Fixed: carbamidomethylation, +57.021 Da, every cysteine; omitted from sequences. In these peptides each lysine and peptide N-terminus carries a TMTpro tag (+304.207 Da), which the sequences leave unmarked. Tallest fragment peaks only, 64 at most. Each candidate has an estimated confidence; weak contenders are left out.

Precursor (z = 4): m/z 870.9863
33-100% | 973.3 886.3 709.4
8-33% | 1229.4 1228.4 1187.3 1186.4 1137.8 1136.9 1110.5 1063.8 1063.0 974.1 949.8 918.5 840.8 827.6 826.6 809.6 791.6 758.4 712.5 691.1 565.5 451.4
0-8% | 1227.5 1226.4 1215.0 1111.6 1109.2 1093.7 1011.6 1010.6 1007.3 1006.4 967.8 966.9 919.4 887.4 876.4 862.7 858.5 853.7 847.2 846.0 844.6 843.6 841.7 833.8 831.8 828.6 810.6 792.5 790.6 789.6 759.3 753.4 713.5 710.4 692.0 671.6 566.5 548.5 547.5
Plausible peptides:
1. QKVEGTEPTTAFNLFVGNLNFNK - almost certain, 99%
Modified residues: only the fixed ones
Precursor error: -2.1 ppm
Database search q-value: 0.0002
Protein: Nucleolin (NCL, P19338)
Location: 296-318
Organism: Homo sapiens
Observed mass: 3479.916 Da
Assigned peaks: 451.4 y(1), 548.5 y(2)-17, 565.5 y(2), 566.5 y(2) isotope, 691.1 b(7)^2+, 712.5 y(3), 713.5 y(3) isotope, 809.6 y(4)-17, 826.6 y(4), 827.6 y(4) isotope, 840.8 b(10)^2+, 949.8 b(12)^2+, 1063.0 b(14)^2+, 1136.9 b(15)^2+, 1186.4 b(16)^2+

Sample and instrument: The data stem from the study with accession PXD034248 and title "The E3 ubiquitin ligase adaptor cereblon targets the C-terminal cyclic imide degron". Sample: Homo sapiens. Digestion was done with trypsin. Fragmentation used: CID. Fragment m/z values are accurate only to about 0.5.